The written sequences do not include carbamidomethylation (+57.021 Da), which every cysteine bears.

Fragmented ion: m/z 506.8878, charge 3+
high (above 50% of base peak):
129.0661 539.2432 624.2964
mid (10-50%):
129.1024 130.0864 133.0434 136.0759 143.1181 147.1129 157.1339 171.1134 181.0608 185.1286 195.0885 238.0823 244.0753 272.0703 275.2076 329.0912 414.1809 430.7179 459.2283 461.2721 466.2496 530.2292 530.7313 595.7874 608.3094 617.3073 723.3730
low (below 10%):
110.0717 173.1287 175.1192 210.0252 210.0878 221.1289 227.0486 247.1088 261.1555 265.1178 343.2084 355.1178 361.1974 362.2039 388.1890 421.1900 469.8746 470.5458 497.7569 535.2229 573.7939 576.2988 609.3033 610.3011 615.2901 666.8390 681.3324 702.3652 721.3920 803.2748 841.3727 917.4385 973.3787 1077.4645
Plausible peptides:
* (pyro)-QCGLCGHFDGEKK (tentative)
* (pyro)-QCGICGHFDGEKK (tentative)
The sequence fits with Ile and with Leu.
Measured neutral mass: 1517.642 Da
Annotated peaks (top candidate):
y1 +K: 147.1129
y2 +K: 275.2076
y4 +GE: 461.2721
y5 +D: 576.2988
y6 +F: 723.3730
y7(2+) +H: 430.7179
y8(2+) +G: 459.2283
y9(2+) +C: 539.2432
y10(2+) +L: 595.7874
y11(2+) +G: 624.2964
y12(3+) +C: 469.8746
b2 +(pyro)-QC: 272.0703
b3 +G: 329.0912
y1-H2O: 129.1024
y1-NH3: 130.0864
y9-NH3(2+): 530.7313
y11-H2O(2+): 615.2901
a2: 244.0753
int GL-CO: 143.1181
int GL: 171.1134
int GH: 195.0885
int CGH: 355.1178
imm. H: 110.0717
imm. C(cam): 133.0434

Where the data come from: Species in the dataset: Caenorhabditis briggsae and Pristionchus pacificus. Conditions of this sample: material: whole animals (gravid adults); genotype: wild type; treatment: IgG control (rabbit IgG); time: adult; extract: immunoprecipitation. Proteins were subjected to digestion with trypsin. Setup: Q Exactive Plus, HCD.